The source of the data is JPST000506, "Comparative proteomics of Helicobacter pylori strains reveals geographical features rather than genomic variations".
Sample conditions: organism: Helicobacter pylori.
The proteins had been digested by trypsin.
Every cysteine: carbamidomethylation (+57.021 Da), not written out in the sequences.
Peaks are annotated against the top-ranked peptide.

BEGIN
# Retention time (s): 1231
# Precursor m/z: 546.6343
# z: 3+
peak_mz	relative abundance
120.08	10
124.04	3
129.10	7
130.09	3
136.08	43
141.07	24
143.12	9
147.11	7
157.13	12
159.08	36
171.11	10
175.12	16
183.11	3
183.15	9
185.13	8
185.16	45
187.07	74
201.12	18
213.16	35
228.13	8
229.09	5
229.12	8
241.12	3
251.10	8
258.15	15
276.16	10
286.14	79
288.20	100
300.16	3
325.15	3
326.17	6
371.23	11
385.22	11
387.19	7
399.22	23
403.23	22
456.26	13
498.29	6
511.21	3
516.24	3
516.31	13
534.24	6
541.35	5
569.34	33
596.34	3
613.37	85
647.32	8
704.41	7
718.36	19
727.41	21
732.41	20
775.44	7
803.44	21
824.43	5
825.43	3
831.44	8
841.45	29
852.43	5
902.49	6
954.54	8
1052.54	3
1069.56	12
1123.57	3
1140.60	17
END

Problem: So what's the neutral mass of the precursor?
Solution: Take the m/z, subtract 1.00728, multiply what remains by 3, and you get 1636.881 Da.

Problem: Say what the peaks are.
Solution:
y1	175.12
y2	288.20
y3	403.23
y4	516.31
y5	613.37
y6	727.41
y7	841.45
y8	954.54
y9	1069.56
y10	1140.60
b2	187.07
b3	286.14
b4	399.22
b5	498.29
y3-H2O	385.22
y5-NH3	596.34
y7-NH3	824.43
y9-NH3	1052.54
y10-NH3	1123.57
a2	159.08
a3	258.15
a4	371.23
VA-CO internal	143.12
VA internal	171.11
VI-CO internal	185.16
EV-CO internal	201.12
VI internal	213.16
IN internal	228.13
NN internal	229.09
EV internal	229.12
ADI internal	300.16
PLD internal	326.17

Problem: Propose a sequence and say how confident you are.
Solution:
1. GEVIVADINNPLDLR | probable, 90%
2. GEVVIADINNPLDLR | unlikely, 5%
Different peptides fit this precursor.
Looks chimeric with: RLDALYALALEEEK [z=3] - y1 147.11, y2 276.16, b4 456.26, y4 534.24, b5 569.34, y5 647.32, y6 718.36, b6 732.41, b7 803.44, y7 831.44, y8 902.49